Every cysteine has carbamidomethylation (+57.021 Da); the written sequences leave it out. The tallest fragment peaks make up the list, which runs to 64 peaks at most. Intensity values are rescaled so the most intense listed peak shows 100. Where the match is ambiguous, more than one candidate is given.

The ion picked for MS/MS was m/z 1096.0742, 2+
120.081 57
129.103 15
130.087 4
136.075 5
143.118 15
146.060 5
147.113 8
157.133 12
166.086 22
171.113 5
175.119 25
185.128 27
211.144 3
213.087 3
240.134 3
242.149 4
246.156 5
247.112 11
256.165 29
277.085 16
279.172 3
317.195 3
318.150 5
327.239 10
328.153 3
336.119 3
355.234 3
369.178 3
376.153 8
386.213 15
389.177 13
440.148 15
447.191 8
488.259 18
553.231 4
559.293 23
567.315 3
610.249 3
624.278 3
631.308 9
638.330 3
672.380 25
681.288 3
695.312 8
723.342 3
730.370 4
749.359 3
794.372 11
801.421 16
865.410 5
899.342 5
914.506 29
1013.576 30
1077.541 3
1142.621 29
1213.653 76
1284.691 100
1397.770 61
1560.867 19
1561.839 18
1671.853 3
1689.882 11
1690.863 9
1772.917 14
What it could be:
1. LAAVM[Oxidation]EYLAAEVLELAGNAAR	99%
Mods: oxidation on M5; Precursor error: -0.7 ppm; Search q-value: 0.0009; Protein match: Histone H2A (LOC118278899, A0A9R0DI73); Location: 51-71; Peptide ends: one end was not made by the enzyme; Residues the ladder does not order: L1-A2, G17-N18
What each peak is: 136.075 is imm(Y), 143.118 is int AV-CO, 157.133 is a2+, 171.113 is int AV, 175.119 is y1+, 185.128 is b2+, 242.149 is int AAV, 246.156 is y2+, 247.112 is int VM[Oxidation], 256.165 is b3+, 277.085 is int M[Oxidation]E, 317.195 is y3+, 318.150 is int AVM[Oxidation], 327.239 is a4+, 355.234 is b4+, 376.153 is int VM[Oxidation]E, 440.148 is int M[Oxidation]EY, 447.191 is int AVM[Oxidation]E, 488.259 is y5+, 553.231 is int M[Oxidation]EYL, 559.293 is y6+, 567.315 is b6-CH4SO+, 631.308 is b6+, 672.380 is y7+, 794.372 is b7+, 801.421 is y8+, 914.506 is y9+, 1013.576 is y10+, 1142.621 is y11+, 1213.653 is y12+, 1284.691 is y13+, 1397.770 is y14+, 1689.882 is y16+, 1772.917 is y17-CH4SO+

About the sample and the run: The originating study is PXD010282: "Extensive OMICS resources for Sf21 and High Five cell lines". Species listed for the study: Spodoptera frugiperda and Trichoplusia ni. Conditions of this sample: strain: Sf21; material: cells; extract: tryptic peptides, high pH reversed-phase prefractionated; method: MaxQuant Andromeda peak list, HCD FTMS. Proteins were digested with trypsin. Fragment peaks have been charge-reduced to 1+ wherever their charge could be determined.